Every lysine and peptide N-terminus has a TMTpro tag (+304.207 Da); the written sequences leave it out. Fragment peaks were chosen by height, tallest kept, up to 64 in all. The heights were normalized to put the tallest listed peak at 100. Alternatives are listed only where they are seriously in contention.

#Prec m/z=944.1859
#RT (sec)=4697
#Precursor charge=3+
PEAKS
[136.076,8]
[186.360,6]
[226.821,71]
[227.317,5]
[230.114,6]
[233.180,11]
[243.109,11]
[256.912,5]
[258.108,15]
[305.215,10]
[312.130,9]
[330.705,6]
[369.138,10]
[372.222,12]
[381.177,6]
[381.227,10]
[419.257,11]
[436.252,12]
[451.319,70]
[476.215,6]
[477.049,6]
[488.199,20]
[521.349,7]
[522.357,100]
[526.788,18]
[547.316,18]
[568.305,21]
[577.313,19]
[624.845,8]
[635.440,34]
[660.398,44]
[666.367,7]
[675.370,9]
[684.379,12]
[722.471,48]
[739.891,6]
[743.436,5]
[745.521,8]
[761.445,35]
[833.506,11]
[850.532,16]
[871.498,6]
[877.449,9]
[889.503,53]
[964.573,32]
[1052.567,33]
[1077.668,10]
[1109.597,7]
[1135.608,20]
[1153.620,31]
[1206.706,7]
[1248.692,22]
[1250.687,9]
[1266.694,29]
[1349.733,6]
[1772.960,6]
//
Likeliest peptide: NQLTQYTITEQEINQSLAK - 0.99
Chemical formula: C111[13C]14H206N28[15N]4O41 | Calculated mass: 2829.5369 Da | Precursor error: -0.4 ppm | Cleavages seen: 16 of 18 | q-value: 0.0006 | Neutral mass: 2829.536 Da | Specificity: one end was not made by the enzyme
Identified fragments: 136.076: immonium Y | 230.114: internal-TQ | 243.109: internal-NQ | 258.108: internal-EQ | 305.215: cleaved tag | 419.257: b1 | 451.319: y1 | 488.199: internal-TEQE | 522.357: y2 | 547.316: b2 | 635.440: y3 | 660.398: b3 | 722.471: y4 | 743.436: b4-H2O | 761.445: b4 | 833.506: y5-NH3 | 850.532: y5 | 871.498: b5-H2O | 889.503: b5 | 964.573: y6 | 1052.567: b6 | 1077.668: y7 | 1135.608: b7-H2O | 1153.620: b7 | 1206.706: y8 | 1248.692: b8-H2O | 1266.694: b8 | 1349.733: b9-H2O

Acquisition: For digestion, trypsin was used. Mass spectrometer used: Orbitrap Fusion Lumos.